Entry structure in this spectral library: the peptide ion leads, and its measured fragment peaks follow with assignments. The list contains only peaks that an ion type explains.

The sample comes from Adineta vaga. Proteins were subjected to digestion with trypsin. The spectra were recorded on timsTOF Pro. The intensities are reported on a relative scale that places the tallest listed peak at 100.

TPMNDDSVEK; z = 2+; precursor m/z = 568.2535
517.728/100% <y9^2>, 806.352/69% <y7>, 937.394/66% <y8>, 692.310/43% <y6>,
276.157/20% <y2>, 1034.443/15% <y9>, 462.257/11% <y4>, 577.291/11% <y5>,
761.288/9% <b7>, 573.200/9% <PMNDD internal>, 559.252/8% <p-H2O^2>, 674.245/6% <b6>,
458.174/6% <PMND internal>, 259.128/6% <y2-NH3>, 444.249/6% <y4-H2O>, 375.224/5% <y3>,
432.135/5% <NDDS internal>
How sure: 99%

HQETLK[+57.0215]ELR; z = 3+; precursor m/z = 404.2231
417.245/100% <y3>, 602.363/61% <y4>, 496.220/41% <b4>, 478.206/38% <b4-H2O>,
395.169/34% <b3>, 288.206/32% <y2>, 715.446/20% <y5>, 816.495/17% <y6>,
377.157/15% <b3-H2O>, 591.289/11% <b5-H2O>, 609.297/8% <b5>, 585.327/7% <y4-NH3>,
399.238/7% <y3-H2O>, 266.128/6% <b2>, 528.292/6% <y8-H2O^2>, 584.354/5% <y4-H2O>,
301.687/4% <y4^2>, 249.098/4% <b2-NH3>, 400.224/4% <y3-NH3>, 945.540/4% <y7>,
398.551/4% <p-NH3^3>, 248.116/4% <b2-H2O>, 453.723/4% <b7-NH3^2>, 473.278/3% <y7^2>
How sure: 90%

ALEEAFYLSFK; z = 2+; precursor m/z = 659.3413
804.430/100% <y6>, 1133.548/86% <y9>, 381.214/77% <y3>, 1004.509/54% <y8>,
657.361/53% <y5>, 875.466/50% <y7>, 494.299/24% <y4>, 443.215/21% <b4>,
314.171/20% <b3>, 1115.537/20% <y9-H2O>, 294.181/13% <y2>, 312.119/11% <EEA-H2O internal>,
661.319/9% <b6>, 372.179/8% <LEE internal>, 511.255/8% <FYLS internal>, 311.139/8% <FY internal>,
558.270/7% <y9-H2O^2>, 415.221/7% <a4>, 283.145/6% <FY-CO internal>, 330.132/5% <EEA internal>
How sure: 99%